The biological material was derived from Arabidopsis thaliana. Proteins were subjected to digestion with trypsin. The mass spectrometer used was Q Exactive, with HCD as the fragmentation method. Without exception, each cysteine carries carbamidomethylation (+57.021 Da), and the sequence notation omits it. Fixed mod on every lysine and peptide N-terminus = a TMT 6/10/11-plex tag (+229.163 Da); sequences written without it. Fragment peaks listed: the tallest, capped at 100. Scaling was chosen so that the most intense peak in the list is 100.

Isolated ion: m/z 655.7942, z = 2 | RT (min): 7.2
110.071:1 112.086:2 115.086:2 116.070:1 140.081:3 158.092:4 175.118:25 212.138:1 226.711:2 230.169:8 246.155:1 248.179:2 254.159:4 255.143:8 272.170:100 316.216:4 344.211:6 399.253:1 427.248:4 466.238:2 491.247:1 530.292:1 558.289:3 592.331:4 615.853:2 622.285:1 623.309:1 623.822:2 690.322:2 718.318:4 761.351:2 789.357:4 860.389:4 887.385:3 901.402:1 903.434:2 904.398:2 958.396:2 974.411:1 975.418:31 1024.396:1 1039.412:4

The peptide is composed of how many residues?
It has 9 residues.

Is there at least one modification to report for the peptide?
Yes. What should be reported: oxidation on M2.

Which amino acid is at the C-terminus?
R, arginine.

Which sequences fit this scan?
NM[Oxidation]MCAADPR (fairly confident); alternatively NMM[Oxidation]CAADPR (doubtful)

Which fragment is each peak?
imm. R-NH3 (112.086), y1-NH3 (158.092), y1 (175.118), whole tag (230.169), y2-H2O (254.159), y2-NH3 (255.143), y2 (272.170), a1 (316.216), b1 (344.211), b2-CH4SO (427.248), b2 (491.247), b3-CH4SO (558.289), b3 (622.285), b4-CH4SO (718.318), b5-CH4SO (789.357), b6-CH4SO (860.389), b7-CH4SO (975.418), b7 (1039.412)

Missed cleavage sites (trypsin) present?
No site was missed.

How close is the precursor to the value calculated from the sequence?
The theoretical m/z is 655.7963, which gives an error of -3.2 ppm.

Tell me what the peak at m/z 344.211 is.
m/z 344.211 is b1: the first residue (N), charge 1+.